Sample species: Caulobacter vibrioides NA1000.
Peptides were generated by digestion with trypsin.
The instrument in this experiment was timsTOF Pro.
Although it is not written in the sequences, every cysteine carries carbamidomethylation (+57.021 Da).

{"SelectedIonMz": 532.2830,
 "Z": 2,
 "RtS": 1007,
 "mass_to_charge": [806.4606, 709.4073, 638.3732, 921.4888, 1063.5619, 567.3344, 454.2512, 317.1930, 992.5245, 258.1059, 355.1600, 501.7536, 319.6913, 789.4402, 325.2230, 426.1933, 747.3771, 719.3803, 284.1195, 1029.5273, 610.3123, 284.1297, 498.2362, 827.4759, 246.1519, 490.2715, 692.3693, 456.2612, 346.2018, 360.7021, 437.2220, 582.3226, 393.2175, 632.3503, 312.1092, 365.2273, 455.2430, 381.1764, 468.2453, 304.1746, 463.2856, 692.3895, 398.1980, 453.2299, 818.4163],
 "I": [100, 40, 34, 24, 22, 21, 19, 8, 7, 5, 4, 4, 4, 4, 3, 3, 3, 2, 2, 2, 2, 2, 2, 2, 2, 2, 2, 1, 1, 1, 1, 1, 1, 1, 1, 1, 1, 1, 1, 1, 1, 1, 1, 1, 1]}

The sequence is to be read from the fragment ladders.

The 2+ precursor ion, m/z 532.2830, has neutral mass 1062.551 Da.

The y-ion series, read from the C-terminus, with a start of 19.018 (water plus a proton):
y2 246.1519: +227.1341 = possibly A + R, or L/I + N, or Q + V
y3 317.1930: +71.0411 = A
y4 454.2512: +137.0582 = H
y5 567.3344: +113.0832 = L/I
y6 638.3732: +71.0388 = A
y7 709.4073: +71.0341 = A
y8 806.4606: +97.0533 = P
y9 921.4888: +115.0282 = D
y10 992.5245: +71.0357 = A
The gap from the last y ion to the whole peptide (MH+) is 71.03, which corresponds to A

b-ion ladder, read starting at the N-terminus, from a single proton (1.007):
b? 258.1059: +257.0986 = possibly A + W, or C(+57.02) + P, or E + Q
b? 355.1600: +97.0541 = P
b? 426.1933: +71.0333 = A
b? 610.3123: +184.1190 = possibly A + L/I
b? 747.3771: +137.0648 = H
b? 818.4163: +71.0392 = A
From the final b ion to the full peptide (MH+, water subtracted): 227.13 = possibly A + R, or L/I + N, or Q + V

What the steps support is AADPAALHA[gap 227.1341]; they leave the rest open. L stands for leucine or isoleucine, which have the same mass.

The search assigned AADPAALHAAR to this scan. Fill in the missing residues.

AR weighs 227.138, for the gap of 227.1341.
Its calculated mass is 1062.557 Da, and the precursor gives 1062.551.

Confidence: 0.99
Ion assignments: y2 (246.1519) | b3 (258.1059) | y3 (317.1930) | y6^2 (319.6913) | b4 (355.1600) | b5 (426.1933) | y4-NH3 (437.2220) | y4 (454.2512) | y5 (567.3344) | a7 (582.3226) | b7 (610.3123) | y6 (638.3732) | y7-NH3 (692.3895) | y7 (709.4073) | a8 (719.3803) | b8 (747.3771) | y8-NH3 (789.4402) | y8 (806.4606) | b9 (818.4163) | y9 (921.4888) | y10 (992.5245) | p (1063.5619)